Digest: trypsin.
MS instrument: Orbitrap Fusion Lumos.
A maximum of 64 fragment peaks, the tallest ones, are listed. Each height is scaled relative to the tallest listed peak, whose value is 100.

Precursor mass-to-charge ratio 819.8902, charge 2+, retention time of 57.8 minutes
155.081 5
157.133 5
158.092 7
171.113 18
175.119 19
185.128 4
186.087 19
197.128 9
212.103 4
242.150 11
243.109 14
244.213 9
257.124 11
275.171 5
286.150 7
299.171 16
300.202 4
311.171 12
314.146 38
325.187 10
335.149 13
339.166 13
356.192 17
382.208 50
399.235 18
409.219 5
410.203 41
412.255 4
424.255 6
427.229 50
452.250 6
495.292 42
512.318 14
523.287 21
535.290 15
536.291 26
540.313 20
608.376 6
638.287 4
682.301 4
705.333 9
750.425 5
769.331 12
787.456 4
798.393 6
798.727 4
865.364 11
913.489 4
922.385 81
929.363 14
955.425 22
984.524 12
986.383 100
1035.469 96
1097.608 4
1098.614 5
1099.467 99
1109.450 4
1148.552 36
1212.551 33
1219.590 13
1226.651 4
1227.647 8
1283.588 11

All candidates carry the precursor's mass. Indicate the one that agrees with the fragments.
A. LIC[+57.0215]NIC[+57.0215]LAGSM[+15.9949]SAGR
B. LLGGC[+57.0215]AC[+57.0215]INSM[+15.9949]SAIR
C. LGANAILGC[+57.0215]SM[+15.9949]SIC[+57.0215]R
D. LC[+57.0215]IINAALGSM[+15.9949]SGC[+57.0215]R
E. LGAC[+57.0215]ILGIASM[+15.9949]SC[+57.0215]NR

C. Matched b and y ions stand at 1 for A, 1 for B, 14 for C, 2 for D and 3 for E.

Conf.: confident, 99%
Peak annotations:
y1 +R	175.119
y2 +C[+57.0215]	335.149
y5 +M[+15.9949]SI	682.301
y6 +S	769.331
y7 +C[+57.0215]	929.363
y8 +G	986.383
y9 +L	1099.467
y10 +I	1212.551
y11 +A	1283.588
b2 +LG	171.113
b3 +A	242.150
b4 +N	356.192
b5 +A	427.229
b6 +I	540.313
y1-NH3	158.092
y6-CH4SO	705.333
y7-CH4SO	865.364
y8-CH4SO	922.385
y9-CH4SO	1035.469
y10-CH4SO	1148.552
y11-CH4SO	1219.590
b4-NH3	339.166
b5-H2O	409.219
b5-NH3	410.203
b6-NH3	523.287
a5	399.235
a6	512.318
int. AI-CO	157.133
int. AI	185.128
int. AN	186.087
int. GAN	243.109
int. ANA	257.124
int. NAI	299.171
int. GANA	314.146
int. NAIL	412.255
Probable second peptide in the scan: RPQPGTLYAIEQM[+15.9949]PGYYGAGDR, charge 3, m/z 819.39; its peaks: b5 536.291, y6 638.287, b7 750.425, b8 913.489, y9 955.425, b9 984.524, b10 1097.608, b11 1226.651